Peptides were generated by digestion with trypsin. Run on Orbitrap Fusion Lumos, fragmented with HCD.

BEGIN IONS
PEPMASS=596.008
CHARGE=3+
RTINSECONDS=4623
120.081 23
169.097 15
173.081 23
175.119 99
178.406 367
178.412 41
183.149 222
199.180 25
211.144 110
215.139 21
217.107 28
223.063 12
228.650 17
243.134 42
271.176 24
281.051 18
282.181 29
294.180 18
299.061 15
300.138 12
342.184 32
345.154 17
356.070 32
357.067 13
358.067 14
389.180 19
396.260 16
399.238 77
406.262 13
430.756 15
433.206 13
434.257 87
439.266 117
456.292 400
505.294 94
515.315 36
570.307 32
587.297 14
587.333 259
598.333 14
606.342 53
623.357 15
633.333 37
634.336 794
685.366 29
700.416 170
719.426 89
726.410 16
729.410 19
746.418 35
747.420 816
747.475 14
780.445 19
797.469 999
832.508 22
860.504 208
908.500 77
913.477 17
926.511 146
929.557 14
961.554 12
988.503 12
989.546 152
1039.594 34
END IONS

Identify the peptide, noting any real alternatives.
(+304.21)-EAELLEPLMPAIR
Confidence: secure

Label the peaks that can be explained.
797.469 y7, 747.420 b4, 634.336 b3, 456.292 y4, 587.333 y5, 183.149 int PL-CO, 860.504 b5, 700.416 y6, 989.546 b6, 926.511 y8, 439.266 y4-NH3, 211.144 int PL, 175.119 y1, 505.294 b2, 719.426 a4, 434.257 b1, 399.238 y7++, 908.500 y8-H2O, 606.342 a3, 243.134 int EL, 1039.594 y9, 570.307 y5-NH3, 342.184 int PLM, 282.181 int PAI, 271.176 y2-NH3, 832.508 a5, 215.139 int EL-CO, 780.445 y7-NH3, 729.410 b4-H2O, 228.650 y4++, 169.097 int PA, 623.357 int PLMPAI, 406.262 a1, 300.138 int MPA, 961.554 a6

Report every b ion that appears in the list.
b1, b2, b3, b4, b5 and b6.

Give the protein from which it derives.
Coatomer subunit beta (COPB1, P53618), residues 129 to 141.

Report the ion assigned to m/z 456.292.
mz=456.292; ion=y4; description=the last 4 residues (PAIR), charge 1+

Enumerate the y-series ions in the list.
y1, y4, y5, y6, y7, y8 and y9.